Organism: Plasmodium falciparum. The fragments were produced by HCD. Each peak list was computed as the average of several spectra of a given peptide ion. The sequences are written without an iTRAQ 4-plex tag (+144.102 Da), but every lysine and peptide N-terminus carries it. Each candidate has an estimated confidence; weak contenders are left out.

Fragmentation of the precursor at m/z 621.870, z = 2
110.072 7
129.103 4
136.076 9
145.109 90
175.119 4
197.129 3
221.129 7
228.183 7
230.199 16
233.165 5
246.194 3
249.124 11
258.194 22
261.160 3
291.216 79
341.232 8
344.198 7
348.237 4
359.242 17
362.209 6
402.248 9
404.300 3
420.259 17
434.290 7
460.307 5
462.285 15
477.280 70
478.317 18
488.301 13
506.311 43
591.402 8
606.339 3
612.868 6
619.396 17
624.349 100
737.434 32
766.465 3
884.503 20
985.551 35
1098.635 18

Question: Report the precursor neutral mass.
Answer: Subtract 1.00728 from the m/z and multiply the result by 2: 1241.725 Da.

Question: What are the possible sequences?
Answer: ITFIFGEK, probability 99%

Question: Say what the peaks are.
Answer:
145.109,whole tag
221.129,internal-TF-CO
230.199,a1+
233.165,internal-FI-CO
249.124,internal-TF
258.194,b1+
261.160,internal-FI
291.216,y1+
341.232,b2-H2O+
344.198,internal-TFI-H2O
359.242,b2+
362.209,internal-TFI
402.248,y2-H2O+
420.259,y2+
477.280,y3+
478.317,a3+
488.301,b3-H2O+
506.311,b3+
591.402,a4+
606.339,y4-H2O+
612.868,prec-H2O++
619.396,b4+
624.349,y4+
737.434,y5+
766.465,b5+
884.503,y6+
985.551,y7+

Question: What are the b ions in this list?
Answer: b1, b2, b3, b4 and b5.